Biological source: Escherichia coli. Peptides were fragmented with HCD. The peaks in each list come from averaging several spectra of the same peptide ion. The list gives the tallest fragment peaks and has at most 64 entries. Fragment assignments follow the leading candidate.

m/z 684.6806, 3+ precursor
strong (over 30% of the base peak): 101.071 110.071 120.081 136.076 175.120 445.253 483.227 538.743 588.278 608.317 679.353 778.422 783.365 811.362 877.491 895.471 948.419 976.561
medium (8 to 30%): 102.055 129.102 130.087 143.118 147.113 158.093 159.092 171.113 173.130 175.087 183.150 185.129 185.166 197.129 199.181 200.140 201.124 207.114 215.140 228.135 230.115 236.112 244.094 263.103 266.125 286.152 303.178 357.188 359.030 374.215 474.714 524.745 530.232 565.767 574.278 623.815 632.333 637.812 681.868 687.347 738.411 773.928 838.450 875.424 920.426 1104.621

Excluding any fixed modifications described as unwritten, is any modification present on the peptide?
Yes, report a sodium ion in place of a proton on E4.

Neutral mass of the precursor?
Take the m/z, subtract 1.00728, multiply what remains by 3, and you get 2051.020 Da.

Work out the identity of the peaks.
175.120 is y1; 303.178 is y3; 374.215 is y4; 445.253 is y5; 608.317 is y6; 679.353 is y7; 778.422 is y8; 877.491 is y9; 976.561 is y10; 1104.621 is y11; 838.450 is y16(2+); 895.471 is y17(2+); 263.103 is b2; 811.362 is b7; 948.419 is b8; 474.714 is b8(2+); 538.743 is b9(2+); 588.278 is b10(2+); 637.812 is b11(2+); 687.347 is b12(2+); 158.093 is y1-NH3; 286.152 is y3-NH3; 357.188 is y4-NH3; 530.232 is b9-NH3(2+); 783.365 is a7; 920.426 is a8; 143.118 is internal VA-CO; 171.113 is internal VA; 185.129 is internal AL; 200.140 is internal QV-CO; 228.135 is internal QV; 266.125 is internal HQ; 101.071 is immonium Q; 110.071 is immonium H; 120.081 is immonium F; 136.076 is immonium Y

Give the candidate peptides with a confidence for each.
1) DFNEALVHQVVVAYAAGAR and a sodium ion in place of a proton (+21.982 Da), position not fixed by the fragments (confidence 0.99)

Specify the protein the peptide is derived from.
Large ribosomal subunit protein uL4 (rplD, P60723), residues 22 to 40.